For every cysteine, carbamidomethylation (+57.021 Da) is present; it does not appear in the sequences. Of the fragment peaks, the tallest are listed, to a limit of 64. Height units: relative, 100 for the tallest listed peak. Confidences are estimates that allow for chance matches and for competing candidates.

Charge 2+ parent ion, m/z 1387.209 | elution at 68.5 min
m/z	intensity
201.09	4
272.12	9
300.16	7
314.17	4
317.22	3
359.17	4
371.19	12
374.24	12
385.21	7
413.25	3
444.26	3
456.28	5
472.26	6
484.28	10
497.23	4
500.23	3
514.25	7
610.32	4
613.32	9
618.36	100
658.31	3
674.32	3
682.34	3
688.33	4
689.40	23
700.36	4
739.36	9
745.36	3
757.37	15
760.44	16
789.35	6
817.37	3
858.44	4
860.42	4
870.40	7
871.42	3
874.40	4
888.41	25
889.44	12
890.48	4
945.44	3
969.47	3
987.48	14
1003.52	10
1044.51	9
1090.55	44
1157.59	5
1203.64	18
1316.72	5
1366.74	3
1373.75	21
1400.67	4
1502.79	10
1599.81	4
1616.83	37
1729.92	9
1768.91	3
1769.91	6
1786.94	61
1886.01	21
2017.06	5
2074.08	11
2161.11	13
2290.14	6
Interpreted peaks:
317.22	y3
374.24	y4
618.36	y6
689.40	y7
760.44	y8
1003.52	y10
1090.55	y11
1203.64	y12
1316.72	y13
1373.75	y14
1502.79	y15
1616.83	y16
1729.92	y17
1786.94	y18
1886.01	y19
2017.06	y20
2074.08	y21
2161.11	y22
2290.14	y23
300.16	b3
371.19	b4
484.28	b5
613.32	b6
757.37	b8
888.41	b9
987.48	b10
1044.51	b11
1157.59	b12
1400.67	b14
1599.81	y16-NH3
1769.91	y18-NH3
682.34	b7-H2O
739.36	b8-H2O
870.40	b9-H2O
969.47	b10-H2O
456.28	a5
860.42	a9
201.09	internal-AE
272.12	internal-AEA
314.17	internal-EAL
359.17	internal-PFGG
385.21	internal-AEAL
413.25	internal-EGLI
472.26	internal-PFGGI
871.42	b9-H2O M+1
Possible identities:
1. VAEALESGMVGINEGLISNEAAPFGGIK | very high, 99%
Molecular formula: C121H197N31O41S
Explained intensity: 89%
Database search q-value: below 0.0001
Protein: Succinate-semialdehyde dehydrogenase (GPY51_03460, A0A6L9JMJ0)
Position in protein: 431-458
Species: Photorhabdus laumondii
Measured neutral mass: 2772.403 Da
Residues the ladder does not order: V1-E3, N19-E20, P23-F24, G26-K28

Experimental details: Origin (species): Photorhabdus laumondii. The digestion used trypsin. The instrument used was Q Exactive.